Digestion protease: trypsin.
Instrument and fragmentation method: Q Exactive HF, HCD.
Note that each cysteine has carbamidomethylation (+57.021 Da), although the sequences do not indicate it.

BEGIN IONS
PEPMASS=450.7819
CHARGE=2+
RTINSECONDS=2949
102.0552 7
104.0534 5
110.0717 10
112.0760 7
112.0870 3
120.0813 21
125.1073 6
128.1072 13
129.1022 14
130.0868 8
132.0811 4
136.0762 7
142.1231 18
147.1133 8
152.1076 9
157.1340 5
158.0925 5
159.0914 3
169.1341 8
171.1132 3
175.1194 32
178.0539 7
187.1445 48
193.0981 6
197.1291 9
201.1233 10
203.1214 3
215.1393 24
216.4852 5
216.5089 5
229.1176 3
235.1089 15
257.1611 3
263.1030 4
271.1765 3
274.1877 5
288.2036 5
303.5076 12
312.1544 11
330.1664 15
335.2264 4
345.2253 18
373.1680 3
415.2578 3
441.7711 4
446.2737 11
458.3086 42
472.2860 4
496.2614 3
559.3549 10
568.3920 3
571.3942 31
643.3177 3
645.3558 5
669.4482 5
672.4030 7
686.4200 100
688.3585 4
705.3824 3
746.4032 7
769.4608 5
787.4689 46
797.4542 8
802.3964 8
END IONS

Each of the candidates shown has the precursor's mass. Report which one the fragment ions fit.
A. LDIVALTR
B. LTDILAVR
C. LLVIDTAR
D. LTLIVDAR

The answer is LTDILAVR, option B. Ion types: b and y; matched: 4 for A, 9 for B, 2 for C and 4 for D.

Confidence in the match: 99%
Explained peaks: y6 at 686.4200, a2 at 187.1445, y7 at 787.4689, y4 at 458.3086, y1 at 175.1194, y5 at 571.3942, b2 at 215.1393, y3 at 345.2253, b3 at 330.1664, b3-H2O at 312.1544, int. DI-CO at 201.1233, b2-H2O at 197.1291, y7-H2O at 769.4608, y1-NH3 at 158.0925, y2 at 274.1877, parent-H2O²⁺ at 441.7711, int. AV at 171.1132, int. DI at 229.1176, y2-NH3 at 257.1611, imm(R-NH3) at 112.0870